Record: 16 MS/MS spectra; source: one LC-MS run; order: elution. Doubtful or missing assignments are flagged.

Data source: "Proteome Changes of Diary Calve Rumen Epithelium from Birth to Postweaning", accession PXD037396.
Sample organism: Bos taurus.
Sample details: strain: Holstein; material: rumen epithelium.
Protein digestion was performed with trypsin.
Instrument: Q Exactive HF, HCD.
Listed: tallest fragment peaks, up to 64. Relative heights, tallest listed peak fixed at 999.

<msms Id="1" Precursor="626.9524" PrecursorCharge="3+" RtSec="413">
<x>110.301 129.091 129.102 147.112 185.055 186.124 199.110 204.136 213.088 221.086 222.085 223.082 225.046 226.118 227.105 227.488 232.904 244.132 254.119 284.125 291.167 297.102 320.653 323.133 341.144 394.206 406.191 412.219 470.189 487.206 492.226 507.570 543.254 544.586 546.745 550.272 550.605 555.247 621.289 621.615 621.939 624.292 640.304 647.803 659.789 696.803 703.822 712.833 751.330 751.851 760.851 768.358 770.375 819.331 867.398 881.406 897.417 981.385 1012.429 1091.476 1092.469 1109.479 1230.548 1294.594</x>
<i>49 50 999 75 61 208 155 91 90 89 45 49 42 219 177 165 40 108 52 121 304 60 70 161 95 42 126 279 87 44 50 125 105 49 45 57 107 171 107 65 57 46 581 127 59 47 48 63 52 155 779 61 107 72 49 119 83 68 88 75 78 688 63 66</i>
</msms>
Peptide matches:
  DDKPEGKPDEQPHDSGK (very strong, 99%)
Mods: none
Elemental formula: C77H119N23O32
Bond coverage: 12 of 16
Neutral mass: 1877.835 Da
Cleavage: one end was not made by the enzyme
Matched peaks:
y1-H2O 129.102
y14++ 760.851
y10 1109.479
y6 640.304
y3 291.167
KPEG internal 412.219
QP internal 226.118
y2-H2O 186.124
y10++ 555.247
y14-H2O++ 751.851
y12++ 647.803
y4 406.191
y14+++ 507.570
b5-H2O++ 284.125
b7 770.375
precursor-NH3+++ 621.289
y5 543.254
b3-H2O 341.144
y2 204.136
PD internal 213.088
y9 1012.429
PDEQ internal 470.189
y8 897.417
y10-NH3 1092.469
y1 147.112
y10-H2O 1091.476
y6++ 320.653
y12 1294.594
y7 768.358
b12-H2O++ 659.789
y7-NH3 751.330
y13-NH3++ 703.822

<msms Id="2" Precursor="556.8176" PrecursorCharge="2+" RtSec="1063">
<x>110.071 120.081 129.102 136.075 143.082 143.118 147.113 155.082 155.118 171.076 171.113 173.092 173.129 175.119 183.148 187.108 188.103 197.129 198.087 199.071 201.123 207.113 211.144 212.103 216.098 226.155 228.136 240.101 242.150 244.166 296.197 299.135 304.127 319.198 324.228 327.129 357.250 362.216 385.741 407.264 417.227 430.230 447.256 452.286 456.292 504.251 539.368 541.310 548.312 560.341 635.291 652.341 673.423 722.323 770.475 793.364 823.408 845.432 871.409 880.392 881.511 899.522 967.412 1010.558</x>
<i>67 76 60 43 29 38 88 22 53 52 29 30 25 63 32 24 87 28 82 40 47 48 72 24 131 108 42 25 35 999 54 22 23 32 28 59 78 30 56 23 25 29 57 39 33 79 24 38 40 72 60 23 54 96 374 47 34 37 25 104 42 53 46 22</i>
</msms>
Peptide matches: unknown
Neutral mass: 1111.621 Da

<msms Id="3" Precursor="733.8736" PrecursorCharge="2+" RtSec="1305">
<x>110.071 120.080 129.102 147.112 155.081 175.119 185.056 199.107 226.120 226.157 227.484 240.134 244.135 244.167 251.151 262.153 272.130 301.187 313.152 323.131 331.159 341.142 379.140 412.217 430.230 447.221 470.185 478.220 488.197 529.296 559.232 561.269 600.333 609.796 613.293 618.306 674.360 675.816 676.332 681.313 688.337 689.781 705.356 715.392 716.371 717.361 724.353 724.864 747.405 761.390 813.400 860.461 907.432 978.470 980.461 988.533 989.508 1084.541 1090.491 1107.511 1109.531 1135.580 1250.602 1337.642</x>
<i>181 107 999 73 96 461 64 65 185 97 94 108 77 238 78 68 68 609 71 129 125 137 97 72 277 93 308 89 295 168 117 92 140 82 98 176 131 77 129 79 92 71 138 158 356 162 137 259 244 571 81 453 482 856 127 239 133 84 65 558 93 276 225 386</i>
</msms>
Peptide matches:
  KSDFQVSLNNASR selected as M+1 (very strong, 99%)
Mods: none
Elemental formula: C61H100N20O22
Bond coverage: 10 of 12
Source protein: Catenin delta 1 (CTNND1, A0ABI0NUK1)
Position in protein: 840-852
Neutral mass: 1465.733 Da (M+1 peak)
Matched peaks:
y7 761.390
y1 175.119
y8 860.461
y12 1337.642
y10 1135.580
precursor-NH3++ 724.864
y9 988.533
y11 1250.602
b6 705.356
y6 674.360
b3 331.159
imm. F 120.080
b6-NH3 688.337
y5 561.269
b3-H2O 313.152
y2 262.153
b2-NH3 199.107

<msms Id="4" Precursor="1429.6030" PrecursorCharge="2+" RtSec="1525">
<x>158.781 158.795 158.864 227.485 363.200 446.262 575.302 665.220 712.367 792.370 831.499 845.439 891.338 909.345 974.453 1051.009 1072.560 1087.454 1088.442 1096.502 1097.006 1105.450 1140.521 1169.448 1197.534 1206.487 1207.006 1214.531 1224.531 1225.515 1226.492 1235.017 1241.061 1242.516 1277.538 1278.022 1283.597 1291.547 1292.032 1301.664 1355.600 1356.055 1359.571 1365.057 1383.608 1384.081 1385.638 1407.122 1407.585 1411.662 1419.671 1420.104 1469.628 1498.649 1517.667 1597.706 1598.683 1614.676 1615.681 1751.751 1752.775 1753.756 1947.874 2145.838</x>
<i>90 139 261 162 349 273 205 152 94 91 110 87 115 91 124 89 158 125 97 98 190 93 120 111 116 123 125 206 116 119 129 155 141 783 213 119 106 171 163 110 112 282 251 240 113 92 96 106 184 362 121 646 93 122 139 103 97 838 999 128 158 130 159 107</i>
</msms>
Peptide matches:
  SC[+57.0215]ESNSPFPVHPGTPEC[+57.0215]C[+57.0215]THEGLEK selected as M+2 (strong, 90%)
Mods: carbamidomethylation on C2, carbamidomethylation on C17 and carbamidomethylation on C18
Elemental formula: C118H178N34O43S3
Bond coverage: 8 of 24
Neutral mass: 2857.191 Da (M+2 peak)
Matched peaks:
y14 M+1 1615.681
y14 1614.676
b11 1242.516
precursor-NH3++ 1420.104
y4 446.262
y11 1359.571
a11 1214.531
y5 575.302
y19++ M+1 1097.006
y17 1947.874
b6 665.220
y15 1751.751
b10-H2O 1087.454
y17++ 974.453
b11-NH3 1225.515
b11-H2O 1224.531
b8-H2O 891.338
y19++ 1096.502
b10-NH3 1088.442
y6 712.367
b10 1105.450
b8 909.345

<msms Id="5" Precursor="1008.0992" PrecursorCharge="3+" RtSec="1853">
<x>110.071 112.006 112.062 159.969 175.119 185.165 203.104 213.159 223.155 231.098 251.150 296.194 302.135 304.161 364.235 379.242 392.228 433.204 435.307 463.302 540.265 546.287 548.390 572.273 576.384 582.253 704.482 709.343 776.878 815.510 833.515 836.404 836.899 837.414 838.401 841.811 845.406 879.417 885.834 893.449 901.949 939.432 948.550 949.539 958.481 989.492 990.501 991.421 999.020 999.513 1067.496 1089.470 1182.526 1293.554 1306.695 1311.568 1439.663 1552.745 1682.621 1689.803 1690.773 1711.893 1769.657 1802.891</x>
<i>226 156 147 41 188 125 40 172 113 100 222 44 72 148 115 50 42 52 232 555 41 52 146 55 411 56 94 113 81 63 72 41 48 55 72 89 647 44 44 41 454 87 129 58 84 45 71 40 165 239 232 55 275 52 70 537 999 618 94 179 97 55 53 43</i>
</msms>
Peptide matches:
  TEAAQVDEPVVISPGAGDC[+57.0215]GDC[+57.0215]DDMEKR selected as M+1 (moderate, 75%)
Neutral mass: 3021.276 Da (M+1 peak)
Matched peaks:
y1 175.119
b2 231.098
y15 1682.621
y15++ 841.811
b3 302.135
y20++ 1089.470
y16 1769.657
a2 203.104

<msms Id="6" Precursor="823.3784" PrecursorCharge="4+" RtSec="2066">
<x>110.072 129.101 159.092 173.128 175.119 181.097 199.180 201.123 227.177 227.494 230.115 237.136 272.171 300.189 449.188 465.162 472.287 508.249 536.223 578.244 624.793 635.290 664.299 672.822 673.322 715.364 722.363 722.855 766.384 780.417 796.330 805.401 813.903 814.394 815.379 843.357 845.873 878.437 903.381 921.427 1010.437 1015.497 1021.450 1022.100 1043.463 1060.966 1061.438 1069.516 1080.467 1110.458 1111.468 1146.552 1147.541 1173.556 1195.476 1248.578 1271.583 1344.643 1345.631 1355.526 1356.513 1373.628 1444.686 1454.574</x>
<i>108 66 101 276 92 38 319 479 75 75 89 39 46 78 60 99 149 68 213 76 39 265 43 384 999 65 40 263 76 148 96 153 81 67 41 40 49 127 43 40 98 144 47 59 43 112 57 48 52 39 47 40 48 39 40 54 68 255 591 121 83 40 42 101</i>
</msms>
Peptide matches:
  LIDNQNKDQVTTLDVHVC[+57.0215]DC[+57.0215]DGIVSNC[+57.0215]R selected as M+2 (weak, 60%)
  LIDNQN[+0.9840]KDQVTTLDVHVC[+57.0215]DC[+57.0215]DGIVSNC[+57.0215]R selected as M+1 (very weak, 15%)
  LIDN[+0.9840]QNKDQVTTLDVHVC[+57.0215]DC[+57.0215]DGIVSNC[+57.0215]R selected as M+1 (very weak, 15%)
Deamidation and a 13C precursor both add about 1 Da.
Source protein: Cadherin-1 (CDH1, Q6R8F2)
Position in protein: 669-696
Neutral mass: 3289.484 Da (M+2 peak)
Matched peaks, taking the likeliest candidate:
a2 199.180
y5 635.290
y4 536.223
y7 805.401
y11 1355.526
y18++ 1060.966
imm. H 110.072
y12 1454.574
y17++ 1010.437
y13++ 796.330
y1 175.119
IVS internal 300.189
b2 227.177
y3 449.188
y9 1080.467
y14++ 845.873
b9 1069.516
y26+++ 1021.450
y15++ 903.381
y10 1195.476

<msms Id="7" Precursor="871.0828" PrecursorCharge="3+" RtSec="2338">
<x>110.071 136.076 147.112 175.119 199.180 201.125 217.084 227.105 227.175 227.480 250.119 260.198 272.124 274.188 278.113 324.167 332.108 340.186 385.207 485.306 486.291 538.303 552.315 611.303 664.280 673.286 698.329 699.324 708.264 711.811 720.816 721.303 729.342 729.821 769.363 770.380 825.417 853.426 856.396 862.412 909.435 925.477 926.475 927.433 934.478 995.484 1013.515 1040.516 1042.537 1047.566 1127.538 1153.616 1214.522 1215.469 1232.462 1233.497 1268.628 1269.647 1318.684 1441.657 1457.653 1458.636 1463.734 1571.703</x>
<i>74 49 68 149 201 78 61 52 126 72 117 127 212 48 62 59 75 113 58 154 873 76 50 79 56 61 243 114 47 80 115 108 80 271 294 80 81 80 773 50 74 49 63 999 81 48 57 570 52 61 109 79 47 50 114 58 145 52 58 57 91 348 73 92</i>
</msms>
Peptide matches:
  LLTSHTGN[+0.9840]TSNSEDILASAC[+57.0215]YTVR (moderate, 65%)
  LLTSHTGNTSN[+0.9840]SEDILASAC[+57.0215]YTVR (very weak, 30%)
Too few site-determining ions to place the modification firmly.
Source protein: Plakophilin-1 (PKP1, Q28161)
Position in protein: 623-646
Neutral mass: 2610.227 Da
Matched peaks, taking the likeliest candidate:
y8 927.433
y7 856.396
y9 1040.516
b14 1458.636
y6 769.363
b14++ 729.821
y5 698.329
a2 199.180
y1 175.119
y11 1268.628
b2 227.175
b14-H2O++ 720.816
b11 1127.538
b14-NH3++ 721.303
b15 1571.703
b8 825.417
y10 1153.616
TV internal 201.125
y4 538.303
SED internal 332.108
imm. H 110.071
b9-NH3 909.435
N[+0.9840]T internal 217.084
b5 552.315
imm. Y 136.076
y2 274.188
b10-H2O 995.484

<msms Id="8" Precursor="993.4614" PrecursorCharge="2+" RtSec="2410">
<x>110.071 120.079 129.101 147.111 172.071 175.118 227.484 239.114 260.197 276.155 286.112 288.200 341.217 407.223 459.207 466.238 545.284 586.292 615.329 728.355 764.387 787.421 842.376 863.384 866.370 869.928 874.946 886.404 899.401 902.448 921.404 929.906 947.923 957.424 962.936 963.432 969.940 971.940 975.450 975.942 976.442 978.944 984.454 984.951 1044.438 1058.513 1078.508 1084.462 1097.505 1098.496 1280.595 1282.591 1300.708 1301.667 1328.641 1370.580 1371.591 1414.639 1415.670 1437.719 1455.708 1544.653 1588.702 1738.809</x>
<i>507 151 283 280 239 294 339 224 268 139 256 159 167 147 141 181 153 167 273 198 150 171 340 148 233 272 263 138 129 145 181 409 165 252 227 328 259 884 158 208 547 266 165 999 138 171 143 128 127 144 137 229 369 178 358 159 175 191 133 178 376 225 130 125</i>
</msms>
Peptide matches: no confident match
Neutral mass: 1984.908 Da

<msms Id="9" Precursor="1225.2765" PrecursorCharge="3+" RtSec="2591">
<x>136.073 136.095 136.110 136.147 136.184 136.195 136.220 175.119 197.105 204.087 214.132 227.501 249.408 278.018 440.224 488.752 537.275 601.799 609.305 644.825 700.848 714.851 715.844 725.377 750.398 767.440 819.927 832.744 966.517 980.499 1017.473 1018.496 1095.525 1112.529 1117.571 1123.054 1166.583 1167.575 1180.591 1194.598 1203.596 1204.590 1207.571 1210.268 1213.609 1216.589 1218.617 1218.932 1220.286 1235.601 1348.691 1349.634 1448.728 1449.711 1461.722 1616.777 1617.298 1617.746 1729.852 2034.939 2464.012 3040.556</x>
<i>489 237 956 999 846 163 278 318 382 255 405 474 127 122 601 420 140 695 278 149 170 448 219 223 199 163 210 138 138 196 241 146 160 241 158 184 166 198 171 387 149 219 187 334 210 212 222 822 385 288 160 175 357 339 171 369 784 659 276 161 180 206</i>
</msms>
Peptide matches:
  GRPEPGRPEPEPEPLPVC[+57.0215]TQPFSHYGQALC[+57.0215]LR selected as M+2 (strong, 90%)
Mods: carbamidomethylation on C18 and carbamidomethylation on C30
Elemental formula: C161H247N47O48S2
Bond coverage: 13 of 31
Neutral mass: 3672.808 Da (M+2 peak)
Matched peaks:
precursor-NH3+++ 1218.932
b11++ 601.799
b4 440.224
imm. Y 136.073
b13++ 714.851
b9++ 488.752
b2 214.132
b2-NH3 197.105
y28++ 1616.777
y12 1448.728
y1 175.119
y21++ 1235.601
y30++ 1729.852
y17++ 1017.473
b20++ 1112.529
precursor-H2O+++ 1218.617
y10 1204.590
y12-H2O++ 715.844
b15++ 819.927
b7 750.398
y8 980.499
y25++ 1461.722
y9 1117.571
b5 537.275

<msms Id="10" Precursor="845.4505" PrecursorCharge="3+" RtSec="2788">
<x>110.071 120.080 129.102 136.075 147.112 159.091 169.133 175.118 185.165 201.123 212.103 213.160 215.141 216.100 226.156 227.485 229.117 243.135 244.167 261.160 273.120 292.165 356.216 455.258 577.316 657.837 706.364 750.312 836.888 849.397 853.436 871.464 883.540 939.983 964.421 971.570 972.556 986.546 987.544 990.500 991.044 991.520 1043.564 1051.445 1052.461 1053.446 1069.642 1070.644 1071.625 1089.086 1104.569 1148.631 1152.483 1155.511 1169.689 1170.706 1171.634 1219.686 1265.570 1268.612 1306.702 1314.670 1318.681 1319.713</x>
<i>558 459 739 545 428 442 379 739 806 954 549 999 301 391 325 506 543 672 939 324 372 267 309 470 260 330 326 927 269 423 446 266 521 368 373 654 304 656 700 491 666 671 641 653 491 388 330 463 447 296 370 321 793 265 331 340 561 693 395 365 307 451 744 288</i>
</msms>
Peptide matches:
  VLLSLEHGLWAPNLHFHNPNPK selected as M+1 (very strong, 99%)
Mods: none
Elemental formula: C119H177N33O29
Bond coverage: 12 of 21
Source protein: Fatty acid synthase (FASN, Q71SP7)
Position in protein: 344-365
Neutral mass: 2533.330 Da (M+1 peak)
Matched peaks:
b2 213.160
y2 244.167
a2 185.165
y1-H2O 129.102
b11 1219.686
imm. H 110.071
y8 990.500
y4 455.258
imm. F 120.080
y11 1314.670
y7 853.436
imm. W 159.091
y1 147.112
y19++ 1104.569
y16++ 939.983
y11++ 657.837
y6 706.364
y2-H2O 226.156
b10 1148.631
y15++ 871.464

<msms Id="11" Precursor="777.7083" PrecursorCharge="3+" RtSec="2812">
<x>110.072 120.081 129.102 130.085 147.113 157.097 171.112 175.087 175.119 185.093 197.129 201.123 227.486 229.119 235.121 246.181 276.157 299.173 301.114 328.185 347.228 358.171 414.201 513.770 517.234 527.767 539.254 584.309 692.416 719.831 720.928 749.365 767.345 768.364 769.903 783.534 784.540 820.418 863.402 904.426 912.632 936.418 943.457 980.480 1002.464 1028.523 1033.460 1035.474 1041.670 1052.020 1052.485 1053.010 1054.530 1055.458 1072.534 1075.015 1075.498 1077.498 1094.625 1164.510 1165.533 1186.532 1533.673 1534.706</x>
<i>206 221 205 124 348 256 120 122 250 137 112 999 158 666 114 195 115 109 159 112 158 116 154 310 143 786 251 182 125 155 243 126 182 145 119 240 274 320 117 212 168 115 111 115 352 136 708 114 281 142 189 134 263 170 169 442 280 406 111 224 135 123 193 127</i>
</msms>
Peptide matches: unknown
Neutral mass: 2330.103 Da

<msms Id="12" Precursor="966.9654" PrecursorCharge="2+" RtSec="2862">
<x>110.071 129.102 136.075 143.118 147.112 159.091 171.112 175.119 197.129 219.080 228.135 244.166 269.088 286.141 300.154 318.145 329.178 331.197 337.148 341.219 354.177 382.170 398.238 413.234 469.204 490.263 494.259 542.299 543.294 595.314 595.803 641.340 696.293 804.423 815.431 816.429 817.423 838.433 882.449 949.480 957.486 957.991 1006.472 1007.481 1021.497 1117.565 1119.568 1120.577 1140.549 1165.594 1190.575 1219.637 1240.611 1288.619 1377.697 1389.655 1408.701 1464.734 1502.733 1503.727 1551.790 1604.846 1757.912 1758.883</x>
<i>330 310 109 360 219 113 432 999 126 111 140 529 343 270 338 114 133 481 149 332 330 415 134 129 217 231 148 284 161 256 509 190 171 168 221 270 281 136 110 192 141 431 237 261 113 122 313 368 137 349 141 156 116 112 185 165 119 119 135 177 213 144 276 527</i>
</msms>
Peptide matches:
  GIDASDYQTVQ[+0.9840]IFYPSK (very weak, 30%)
  GIDASDYQ[+0.9840]TVQIFYPSK (very weak, 20%)
  GIDASDYQTVQIFYPSK selected as M+1 (very weak, 10%)
Neutral mass: 1931.916 Da
Matched peaks, taking the likeliest candidate:
y3 331.197
b2 171.112
a2 143.118
y1-H2O 129.102
y9++ 542.299
b3 286.141
y1 147.112
y5 641.340
y4 494.259
imm. Y 136.075

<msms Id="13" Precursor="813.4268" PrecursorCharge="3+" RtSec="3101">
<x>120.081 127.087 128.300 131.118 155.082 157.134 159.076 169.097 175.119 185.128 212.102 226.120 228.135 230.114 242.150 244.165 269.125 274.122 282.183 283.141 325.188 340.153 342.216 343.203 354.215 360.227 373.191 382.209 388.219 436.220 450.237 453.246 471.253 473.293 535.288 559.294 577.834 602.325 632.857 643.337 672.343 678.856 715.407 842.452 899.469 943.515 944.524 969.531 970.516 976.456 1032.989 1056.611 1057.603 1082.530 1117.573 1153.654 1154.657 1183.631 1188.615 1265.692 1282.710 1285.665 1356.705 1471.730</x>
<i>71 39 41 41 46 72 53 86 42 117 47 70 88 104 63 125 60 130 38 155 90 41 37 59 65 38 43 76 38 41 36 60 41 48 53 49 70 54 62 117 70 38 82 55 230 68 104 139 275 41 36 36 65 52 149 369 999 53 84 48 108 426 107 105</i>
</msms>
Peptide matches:
  GPQVSSALNLDAPAFAGGLHFSGPK (moderate, 75%)
Neutral mass: 2437.259 Da
Matched peaks:
y13 1285.665
y10 970.516
y9 899.469
b3 283.141
y11 1117.573
y2 244.165
y13++ 643.337
y14 1356.705
y15 1471.730
PQV internal 325.188
GGL internal 228.135
y12 1188.615
b4 382.209
imm. F 120.081
y6 672.343
a4 354.215
y8 842.452
y5 535.288
y11++ 559.294
b2 155.082
a2 127.087
y4 388.219
y14++ 678.856
y9++ 450.237

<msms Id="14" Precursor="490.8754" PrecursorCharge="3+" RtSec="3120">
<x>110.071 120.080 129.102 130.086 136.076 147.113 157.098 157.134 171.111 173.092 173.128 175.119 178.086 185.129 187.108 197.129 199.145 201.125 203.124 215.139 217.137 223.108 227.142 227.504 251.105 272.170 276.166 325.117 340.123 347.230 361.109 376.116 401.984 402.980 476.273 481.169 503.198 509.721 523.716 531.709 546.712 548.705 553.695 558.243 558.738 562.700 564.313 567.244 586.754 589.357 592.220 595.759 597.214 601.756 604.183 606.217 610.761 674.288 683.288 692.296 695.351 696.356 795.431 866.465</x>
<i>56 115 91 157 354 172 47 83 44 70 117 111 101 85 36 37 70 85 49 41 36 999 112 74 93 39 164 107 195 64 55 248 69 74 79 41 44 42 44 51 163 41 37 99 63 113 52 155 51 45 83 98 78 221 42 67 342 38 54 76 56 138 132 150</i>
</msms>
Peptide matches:
  SYSPYDMLESIK plus a calcium ion in place of two protons (+37.947 Da), site not determined (strong, 90%)
Source protein: Annexin A2 (ANXA2, P04272)
Position in protein: 234-245
Neutral mass: 1469.604 Da
Matched peaks:
a2 223.108
imm. Y 136.076
y10++ 610.761
y10-H2O++ 601.756
y1 147.113
y1-NH3 130.086
y9++ 567.244
SI-CO internal 173.128
y9-H2O++ 558.243
b2 251.105
y1-H2O 129.102
SI internal 201.125
y4 476.273
y11++ 692.296
y3 347.230
y9-NH3++ 558.738
y11-H2O++ 683.288
y5 589.357
y8-H2O++ 509.721

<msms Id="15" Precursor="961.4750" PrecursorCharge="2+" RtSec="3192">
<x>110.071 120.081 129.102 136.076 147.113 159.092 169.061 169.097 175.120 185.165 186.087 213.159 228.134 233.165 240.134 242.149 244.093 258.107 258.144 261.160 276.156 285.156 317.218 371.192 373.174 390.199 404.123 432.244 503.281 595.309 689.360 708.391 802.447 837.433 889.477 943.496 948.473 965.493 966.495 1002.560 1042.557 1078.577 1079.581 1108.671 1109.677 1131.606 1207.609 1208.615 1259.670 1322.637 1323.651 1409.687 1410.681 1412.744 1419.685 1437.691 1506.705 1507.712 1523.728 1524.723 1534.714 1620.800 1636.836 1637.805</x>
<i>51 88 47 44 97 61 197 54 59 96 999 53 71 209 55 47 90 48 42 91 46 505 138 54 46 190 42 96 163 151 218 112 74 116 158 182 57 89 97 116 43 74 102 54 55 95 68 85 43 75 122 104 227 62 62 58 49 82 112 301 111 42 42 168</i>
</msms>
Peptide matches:
  GQVLN[+0.9840]SDELQELYDGLK (strong, 90%)
  GQVLNSDELQELYDGLK selected as M+1 (very weak, 5%)
Mods: deamidation on N5
Elemental formula: C83H132N20O32
Bond coverage: 14 of 16
Source protein: Pyridoxal kinase (PDXK, Q0II59)
Position in protein: 54-70
Neutral mass: 1920.935 Da
Matched peaks, taking the likeliest candidate:
b2 186.087
b3 285.156
y13 1524.723
b2-NH3 169.061
y14 1637.805
y5 595.309
y3 317.218
y7 837.433
y6 708.391
y12 1409.687
y1 147.113
y8 M+1 966.495
y4 432.244
VL-CO internal 185.165
y8 965.493
y10 M+1 1208.615
y13-H2O M+1 1507.712
y11 1322.637
y9 1078.577
QV internal 228.134
y10 1207.609
y8-NH3 948.473
ELQ internal 371.192
VL internal 213.159
y13-H2O 1506.705
QE internal 258.107
y1-H2O 129.102
LQ internal 242.149
imm. Y 136.076

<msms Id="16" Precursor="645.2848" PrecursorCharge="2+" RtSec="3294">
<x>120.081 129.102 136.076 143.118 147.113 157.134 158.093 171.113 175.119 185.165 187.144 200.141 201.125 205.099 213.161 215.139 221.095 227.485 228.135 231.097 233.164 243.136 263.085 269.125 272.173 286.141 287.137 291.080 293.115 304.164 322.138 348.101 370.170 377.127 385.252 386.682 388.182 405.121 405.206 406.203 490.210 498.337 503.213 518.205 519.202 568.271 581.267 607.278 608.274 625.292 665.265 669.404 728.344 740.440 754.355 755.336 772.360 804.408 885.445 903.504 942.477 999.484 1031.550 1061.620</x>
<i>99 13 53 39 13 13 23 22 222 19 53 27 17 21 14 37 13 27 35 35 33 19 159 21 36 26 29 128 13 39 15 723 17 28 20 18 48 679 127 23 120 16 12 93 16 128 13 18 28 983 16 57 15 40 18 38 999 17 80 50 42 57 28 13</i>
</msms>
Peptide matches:
  C[+39.9949]FGGLFGYTER (moderate, 75%)
Neutral mass: 1288.555 Da
Matched peaks:
y6 772.360
y5 625.292
b3 348.101
b4 405.121
y1 175.119
a2 263.085
b2 291.080
y4 568.271
y3 405.206
a5 490.210
imm. F 120.081
b5 518.205
y7 885.445
y9 999.484
imm. Y 136.076
y3-NH3 388.182
y8 942.477
y2 304.164
GL-CO internal 143.118
y6-NH3 755.336
GGL internal 228.135
TE internal 231.097
y2-NH3 287.137
a4 377.127
y5-NH3 608.274
y1-NH3 158.093
GL internal 171.113
y6-H2O 754.355
y5-H2O 607.278
y6++ 386.682
b6 665.265
GYT internal 322.138